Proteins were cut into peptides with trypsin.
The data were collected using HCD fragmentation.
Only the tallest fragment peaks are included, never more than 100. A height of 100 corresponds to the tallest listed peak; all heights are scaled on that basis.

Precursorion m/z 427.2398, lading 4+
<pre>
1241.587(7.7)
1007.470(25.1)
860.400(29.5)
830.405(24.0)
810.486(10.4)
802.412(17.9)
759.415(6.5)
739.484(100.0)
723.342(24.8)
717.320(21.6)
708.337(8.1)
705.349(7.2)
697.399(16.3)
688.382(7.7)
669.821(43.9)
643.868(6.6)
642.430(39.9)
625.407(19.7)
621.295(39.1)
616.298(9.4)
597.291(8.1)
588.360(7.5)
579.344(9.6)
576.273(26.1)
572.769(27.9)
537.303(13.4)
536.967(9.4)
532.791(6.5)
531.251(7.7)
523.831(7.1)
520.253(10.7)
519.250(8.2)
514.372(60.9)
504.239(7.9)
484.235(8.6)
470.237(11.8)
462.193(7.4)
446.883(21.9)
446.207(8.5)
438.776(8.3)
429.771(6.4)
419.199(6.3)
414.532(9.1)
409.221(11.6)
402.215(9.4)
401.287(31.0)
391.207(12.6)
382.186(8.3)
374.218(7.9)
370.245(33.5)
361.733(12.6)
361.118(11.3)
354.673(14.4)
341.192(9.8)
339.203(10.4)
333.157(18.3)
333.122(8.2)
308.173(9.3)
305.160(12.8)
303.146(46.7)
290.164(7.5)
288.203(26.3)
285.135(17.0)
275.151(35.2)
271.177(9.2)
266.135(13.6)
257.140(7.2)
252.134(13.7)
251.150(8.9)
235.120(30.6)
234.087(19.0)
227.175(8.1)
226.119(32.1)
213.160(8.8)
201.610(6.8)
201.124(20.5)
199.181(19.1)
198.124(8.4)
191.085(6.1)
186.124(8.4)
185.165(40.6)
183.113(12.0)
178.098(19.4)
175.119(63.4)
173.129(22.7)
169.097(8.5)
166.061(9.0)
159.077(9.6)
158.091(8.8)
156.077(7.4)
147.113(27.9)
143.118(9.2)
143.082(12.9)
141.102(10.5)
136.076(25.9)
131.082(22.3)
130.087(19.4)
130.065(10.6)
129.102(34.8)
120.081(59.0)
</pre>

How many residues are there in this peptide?
Length: 14 residues.

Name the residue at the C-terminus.
Residue: arginine (R).

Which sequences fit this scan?
[+42.0106]-PYVEEGLHPQIIIR [0.90]

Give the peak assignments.
175.119 is y1+ | 288.203 is y2+ | 401.287 is y3+ | 514.372 is y4+ | 642.430 is y5+ | 739.484 is y6+ | 370.245 is y6++ | 438.776 is y7++ | 523.831 is y9++ | 531.251 is b4+ | 717.320 is b6+ | 830.405 is b7+ | 484.235 is b8++ | 158.091 is y1-NH3+ | 271.177 is y2-NH3+ | 625.407 is y5-NH3+ | 361.733 is y6-NH3++ | 579.344 is y10-H2O++ | 643.868 is y11-H2O++ | 308.173 is int(GLH) | 339.203 is int(PQI) | 136.076 is immonium Y